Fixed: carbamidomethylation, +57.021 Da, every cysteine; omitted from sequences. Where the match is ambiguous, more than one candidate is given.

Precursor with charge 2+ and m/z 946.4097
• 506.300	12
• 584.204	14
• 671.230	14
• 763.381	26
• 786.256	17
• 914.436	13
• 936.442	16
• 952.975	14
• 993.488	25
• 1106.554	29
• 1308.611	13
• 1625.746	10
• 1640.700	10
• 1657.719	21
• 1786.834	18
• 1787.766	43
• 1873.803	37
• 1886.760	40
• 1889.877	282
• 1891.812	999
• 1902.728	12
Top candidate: AYSDM(+15.99)SDLTEEESGK(+86.04)K, 35%
Neutral mass: 1890.805 Da
Fragment annotation:
763.381 y6
993.488 y8
1106.554 y9
1308.611 y11
1657.719 y14
584.204 b5
671.230 b6
786.256 b7
1640.700 y14-NH3
1891.812 parent

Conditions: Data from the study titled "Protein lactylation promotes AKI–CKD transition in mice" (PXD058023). Taxon: Mus musculus. Conditions of this sample: material: kidney. Protein cleavage by trypsin. Mass spectrometer: timsTOF Pro. Where isotope peaks gave a fragment's charge, it was converted to its singly charged m/z.